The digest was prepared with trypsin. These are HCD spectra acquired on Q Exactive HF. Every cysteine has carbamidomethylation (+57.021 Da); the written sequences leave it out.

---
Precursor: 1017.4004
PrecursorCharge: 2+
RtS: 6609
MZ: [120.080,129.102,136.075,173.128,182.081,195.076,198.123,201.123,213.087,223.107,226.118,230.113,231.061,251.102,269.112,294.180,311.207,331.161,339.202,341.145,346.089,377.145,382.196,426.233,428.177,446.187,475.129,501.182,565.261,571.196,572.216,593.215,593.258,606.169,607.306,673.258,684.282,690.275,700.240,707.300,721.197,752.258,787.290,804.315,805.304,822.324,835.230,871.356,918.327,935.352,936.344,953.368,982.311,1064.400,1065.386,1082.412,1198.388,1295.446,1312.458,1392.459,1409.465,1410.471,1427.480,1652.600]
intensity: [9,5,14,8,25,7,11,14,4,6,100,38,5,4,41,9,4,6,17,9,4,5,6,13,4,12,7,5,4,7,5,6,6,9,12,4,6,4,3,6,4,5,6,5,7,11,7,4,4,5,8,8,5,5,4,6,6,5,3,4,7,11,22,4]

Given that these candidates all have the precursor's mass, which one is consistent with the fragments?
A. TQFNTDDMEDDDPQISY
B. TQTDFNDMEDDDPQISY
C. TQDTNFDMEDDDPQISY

Answer: B

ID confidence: 99%
Assigned peaks: 226.12 -> PQ internal, 269.11 -> y(2), 230.11 -> b(2), 182.08 -> y(1), 1427.48 -> b(12), 339.20 -> PQI internal, 201.12 -> IS internal, 136.08 -> Imm-Y, 426.23 -> PQIS internal, 607.31 -> y(5), 446.19 -> b(4), 198.12 -> PQ-CO internal, 822.32 -> b(7), 1410.47 -> b(12)-NH3, 341.15 -> DPQ internal, 120.08 -> Imm-F, 936.34 -> b(8)-NH3, 953.37 -> b(8), 173.13 -> IS-CO internal, 1409.47 -> b(12)-H2O, 805.30 -> b(7)-NH3, 475.13 -> EDDD internal, 707.30 -> b(6), 382.20 -> y(3), 1082.41 -> b(9), 593.26 -> b(5), 331.16 -> b(3), 804.32 -> b(7)-H2O, 935.35 -> b(8)-H2O, 377.15 -> DFN internal, 1064.40 -> b(9)-H2O, 231.06 -> DD internal, 1295.45 -> b(11)-NH3, 1065.39 -> b(9)-NH3, 565.26 -> a(5), 346.09 -> DDD internal, 251.10 -> y(2)-H2O, 213.09 -> b(2)-NH3, 1652.60 -> b(14), 690.28 -> b(6)-NH3, 428.18 -> b(4)-H2O, 1312.46 -> b(11)